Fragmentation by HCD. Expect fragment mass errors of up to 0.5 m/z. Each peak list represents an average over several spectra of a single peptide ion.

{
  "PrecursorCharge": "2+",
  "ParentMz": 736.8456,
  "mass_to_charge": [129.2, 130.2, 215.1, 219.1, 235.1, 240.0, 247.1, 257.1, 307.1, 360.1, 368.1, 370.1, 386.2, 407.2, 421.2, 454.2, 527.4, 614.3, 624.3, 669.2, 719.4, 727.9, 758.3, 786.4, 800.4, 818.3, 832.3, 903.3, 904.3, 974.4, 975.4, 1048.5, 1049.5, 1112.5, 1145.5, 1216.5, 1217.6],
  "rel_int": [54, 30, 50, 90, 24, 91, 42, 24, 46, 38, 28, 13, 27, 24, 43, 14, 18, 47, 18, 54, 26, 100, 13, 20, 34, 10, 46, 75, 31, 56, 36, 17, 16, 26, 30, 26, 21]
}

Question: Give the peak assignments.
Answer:
y2 +C(+57.02)K	307.1
y3 +N	421.2
y5 +FT	669.2
y6 +Y	832.3
y7 +A	903.3
y8 +A	974.4
y10 +EL	1216.5
b2 +QQ	257.1
b3 +E	386.2
y1-H2O	129.2
b2-NH3	240.0
b3-H2O	368.1
b6-NH3	624.3
b7-H2O	786.4
precursor-H2O²⁺	727.9
y7 13C	904.3
y8 13C	975.4
y10 13C	1217.6

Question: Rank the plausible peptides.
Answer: QQELAAYFTNC(+57.02)K
Estimated probability: 99%